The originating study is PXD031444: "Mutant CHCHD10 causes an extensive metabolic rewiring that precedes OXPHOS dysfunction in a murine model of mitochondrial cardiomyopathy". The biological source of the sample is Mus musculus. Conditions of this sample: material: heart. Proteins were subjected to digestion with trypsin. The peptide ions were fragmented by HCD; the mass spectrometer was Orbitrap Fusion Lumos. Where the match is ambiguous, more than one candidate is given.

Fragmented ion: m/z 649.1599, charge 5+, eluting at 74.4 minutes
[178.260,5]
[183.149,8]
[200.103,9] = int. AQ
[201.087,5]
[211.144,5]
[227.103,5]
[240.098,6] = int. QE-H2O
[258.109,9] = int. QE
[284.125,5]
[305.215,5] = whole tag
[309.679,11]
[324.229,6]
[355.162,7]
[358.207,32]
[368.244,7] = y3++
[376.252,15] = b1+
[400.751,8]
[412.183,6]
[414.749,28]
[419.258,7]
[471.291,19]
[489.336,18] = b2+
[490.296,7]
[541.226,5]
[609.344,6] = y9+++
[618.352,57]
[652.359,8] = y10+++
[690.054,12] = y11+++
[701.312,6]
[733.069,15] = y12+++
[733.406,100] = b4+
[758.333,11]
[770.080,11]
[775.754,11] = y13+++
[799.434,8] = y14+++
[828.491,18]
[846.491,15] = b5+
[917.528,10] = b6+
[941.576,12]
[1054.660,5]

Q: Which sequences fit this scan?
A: [TMTpro]-ALEDLAQELEK[TMTpro]ENYHDQK[TMTpro]R, probability 99%